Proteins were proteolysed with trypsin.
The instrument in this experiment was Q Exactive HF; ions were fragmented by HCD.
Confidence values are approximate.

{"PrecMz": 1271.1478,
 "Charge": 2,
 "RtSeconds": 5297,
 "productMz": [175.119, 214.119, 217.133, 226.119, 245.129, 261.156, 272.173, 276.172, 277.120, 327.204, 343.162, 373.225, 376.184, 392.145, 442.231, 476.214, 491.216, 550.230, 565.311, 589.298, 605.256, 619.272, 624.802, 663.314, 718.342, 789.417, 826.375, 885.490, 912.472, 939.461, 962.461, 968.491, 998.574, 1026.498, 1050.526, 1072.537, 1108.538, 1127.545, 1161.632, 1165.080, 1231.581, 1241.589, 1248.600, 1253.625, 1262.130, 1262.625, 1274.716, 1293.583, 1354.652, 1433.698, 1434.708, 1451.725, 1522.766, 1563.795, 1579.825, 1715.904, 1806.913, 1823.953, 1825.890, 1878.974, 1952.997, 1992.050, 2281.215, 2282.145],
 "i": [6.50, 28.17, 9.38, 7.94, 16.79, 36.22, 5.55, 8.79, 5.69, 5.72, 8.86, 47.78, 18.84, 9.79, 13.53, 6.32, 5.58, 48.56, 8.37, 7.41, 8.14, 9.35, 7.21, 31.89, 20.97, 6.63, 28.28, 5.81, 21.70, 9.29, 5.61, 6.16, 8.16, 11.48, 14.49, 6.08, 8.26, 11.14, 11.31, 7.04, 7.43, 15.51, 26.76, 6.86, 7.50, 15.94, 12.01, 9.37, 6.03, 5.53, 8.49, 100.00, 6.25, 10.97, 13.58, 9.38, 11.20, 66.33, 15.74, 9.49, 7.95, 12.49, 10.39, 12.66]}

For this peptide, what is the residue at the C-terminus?
Lysine [K].

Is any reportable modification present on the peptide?
Yes, report propionamide on C18.

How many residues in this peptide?
Peptide length = 21 residues.

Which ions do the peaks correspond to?
261.156: y2 +NK
376.184: y3 +D
550.230: y4 +C[Propionamide]
663.314: y5 +L
826.375: y6 +Y
939.461: y7 +L
1026.498: y8 +S
1127.545: y9 +T
1241.589: y10 +N
1451.725: y12 +PI
1579.825: y13 +K
1823.953: y15 +PF
912.472: y15(2+)
1952.997: y16 +E
1050.526: y17(2+) +F
214.119: b2 +VN
327.204: b3 +I
442.231: b4 +D
589.298: b5 +F
718.342: b6 +E
962.461: b8 +PF
1715.904: b15
1878.974: b16 +Y
1992.050: b17 +L
1433.698: y12-H2O
1434.708: y12-NH3
1806.913: y15-NH3
968.491: y16-NH3(2+)
1072.537: b9-H2O
1262.130: parent-H2O(2+)
1262.625: parent-NH3(2+)
217.133: PF-CO internal
245.129: PF internal
276.172: FK internal
277.120: FE internal
343.162: NID internal
373.225: PFK internal
392.145: DFE internal

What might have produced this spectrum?
VNIDFEPFKPINTSLYLC[Propionamide]DNK
ID confidence: strong

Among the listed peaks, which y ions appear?
y2, y3, y4, y5, y6, y7, y8, y9, y10, y12, y13, y15, y16 and y17.